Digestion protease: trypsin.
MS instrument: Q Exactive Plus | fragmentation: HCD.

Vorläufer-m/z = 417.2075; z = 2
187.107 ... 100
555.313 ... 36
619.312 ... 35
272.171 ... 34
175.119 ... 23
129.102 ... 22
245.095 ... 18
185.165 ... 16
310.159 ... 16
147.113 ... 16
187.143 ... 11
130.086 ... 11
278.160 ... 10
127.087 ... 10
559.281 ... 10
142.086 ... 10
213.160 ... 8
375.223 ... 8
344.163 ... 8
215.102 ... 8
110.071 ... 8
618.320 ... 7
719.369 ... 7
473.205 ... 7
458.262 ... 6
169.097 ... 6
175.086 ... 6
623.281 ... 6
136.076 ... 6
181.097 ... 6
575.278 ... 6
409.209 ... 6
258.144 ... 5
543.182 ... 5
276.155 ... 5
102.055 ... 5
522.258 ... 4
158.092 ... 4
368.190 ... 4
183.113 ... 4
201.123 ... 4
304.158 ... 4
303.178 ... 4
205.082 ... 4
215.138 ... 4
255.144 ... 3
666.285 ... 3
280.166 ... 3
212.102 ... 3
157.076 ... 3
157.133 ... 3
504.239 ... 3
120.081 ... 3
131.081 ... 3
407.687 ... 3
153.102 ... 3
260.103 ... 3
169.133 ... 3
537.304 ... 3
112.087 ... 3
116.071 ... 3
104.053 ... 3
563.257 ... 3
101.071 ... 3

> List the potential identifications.
DVPM[+15.9949]VEK
P(correct): 99%

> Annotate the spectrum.
  147.11 y1 +K
  276.16 y2 +E
  375.22 y3 +V
  522.26 y4 +M[+15.9949]
  619.31 y5 +P
  310.16 y5++
  215.10 b2 +DV
  129.10 y1-H2O
  130.09 y1-NH3
  258.14 y2-H2O
  458.26 y4-CH4SO
  555.31 y5-CH4SO
  278.16 y5-CH4SO++
  187.11 a2
  344.16 VPM[+15.9949] internal
  473.21 PM[+15.9949]VE internal
  102.06 imm E
  104.05 imm M

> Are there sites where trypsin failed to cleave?
It has none.